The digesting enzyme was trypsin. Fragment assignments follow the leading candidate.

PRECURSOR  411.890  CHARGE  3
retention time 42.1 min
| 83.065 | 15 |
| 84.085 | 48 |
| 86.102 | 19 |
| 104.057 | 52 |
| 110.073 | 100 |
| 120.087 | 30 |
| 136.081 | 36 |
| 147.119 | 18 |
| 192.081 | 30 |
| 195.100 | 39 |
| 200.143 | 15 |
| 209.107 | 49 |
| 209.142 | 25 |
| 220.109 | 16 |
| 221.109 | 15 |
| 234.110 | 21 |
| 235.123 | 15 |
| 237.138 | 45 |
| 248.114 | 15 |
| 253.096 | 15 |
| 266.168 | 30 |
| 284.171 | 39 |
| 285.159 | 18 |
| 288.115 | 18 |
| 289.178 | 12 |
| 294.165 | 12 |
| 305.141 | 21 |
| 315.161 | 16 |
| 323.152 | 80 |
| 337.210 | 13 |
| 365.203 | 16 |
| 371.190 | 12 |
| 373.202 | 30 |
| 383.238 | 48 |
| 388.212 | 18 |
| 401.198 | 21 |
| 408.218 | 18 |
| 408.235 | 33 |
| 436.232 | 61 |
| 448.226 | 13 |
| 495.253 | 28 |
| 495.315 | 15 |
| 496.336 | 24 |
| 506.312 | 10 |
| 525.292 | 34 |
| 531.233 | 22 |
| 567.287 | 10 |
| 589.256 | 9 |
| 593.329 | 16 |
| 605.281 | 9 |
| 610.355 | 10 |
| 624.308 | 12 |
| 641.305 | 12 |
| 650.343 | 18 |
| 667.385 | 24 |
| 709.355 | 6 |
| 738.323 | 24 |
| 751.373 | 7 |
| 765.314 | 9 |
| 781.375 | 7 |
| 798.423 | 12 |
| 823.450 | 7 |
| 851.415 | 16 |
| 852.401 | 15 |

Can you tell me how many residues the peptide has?
Residues: 12.

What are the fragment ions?
284.17 y2 | 383.24 y3 | 667.39 y6 | 798.42 y7 | 209.11 b2 | 323.15 b4 | 436.23 b5 | 738.32 b8 | 851.42 b9 | 248.11 b3-H2O | 305.14 b4-H2O | 408.24 a5 | 110.07 immonium H

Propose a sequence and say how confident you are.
{"AHGGIMGNIVHK": "near certain, 99%"}